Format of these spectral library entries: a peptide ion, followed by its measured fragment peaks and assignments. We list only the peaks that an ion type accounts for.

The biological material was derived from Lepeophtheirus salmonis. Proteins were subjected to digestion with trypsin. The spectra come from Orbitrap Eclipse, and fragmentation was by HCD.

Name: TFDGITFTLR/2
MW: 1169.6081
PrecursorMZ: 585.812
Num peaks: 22
120.080 9 F immonium
175.119 5 y1
221.129 100 a2
249.124 18 b2
263.102 4 internal FD
320.124 3 internal FDG
346.141 2 b3-18
364.150 8 b3
389.250 4 y3
403.162 2 b4-18
421.172 5 b4
506.262 5 a5
516.247 2 b5-18
534.256 2 b5
536.319 11 y4
619.355 2 y5-18
637.367 53 y5
750.452 8 y6
807.471 39 y7
904.490 4 y8-18
922.498 99 y8
1069.575 4 y9
Est. probability: 99%

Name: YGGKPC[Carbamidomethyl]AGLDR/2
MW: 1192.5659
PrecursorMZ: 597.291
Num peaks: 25
136.076 4 Y immonium
175.119 8 y1
186.124 24 internal GK
221.092 3 b2
243.145 10 internal GGK
258.091 1 internal PC[Carbamidomethyl]
278.114 3 b3
388.198 2 b4-18
394.690 7 y7^2+
406.209 7 b4
458.738 4 y8^2+
460.252 3 y4
487.248 3 y9^2+
503.263 1 b5
515.759 9 y10^2+
531.289 4 y5
588.285 1 precursor-18^2+
588.781 2 precursor-17^2+
614.261 2 internal PC[Carbamidomethyl]AGLD
691.319 4 y6
771.347 2 y7-17
788.371 100 y7
973.485 2 y9
1019.460 2 b10
1030.507 2 y10
Est. probability: 99%

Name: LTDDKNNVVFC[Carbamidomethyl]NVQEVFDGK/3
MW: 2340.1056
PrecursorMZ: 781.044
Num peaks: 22
120.080 38 F immonium
129.102 23 y1-18
133.043 29 C(cam) immonium
204.133 39 y2
308.107 30 internal FC[Carbamidomethyl]
319.163 35 y3
401.191 30 b7^2+
450.723 29 b8^2+
466.229 50 y4
565.297 47 y5
694.331 45 y6
801.369 62 b7
805.371 47 y7-17
822.395 85 y7
900.439 100 b8
921.464 52 y8
999.503 68 b9
1035.505 60 y9
1146.584 27 b10
1195.537 68 y10
1342.602 86 y11
1441.673 30 y12
Est. probability: 99%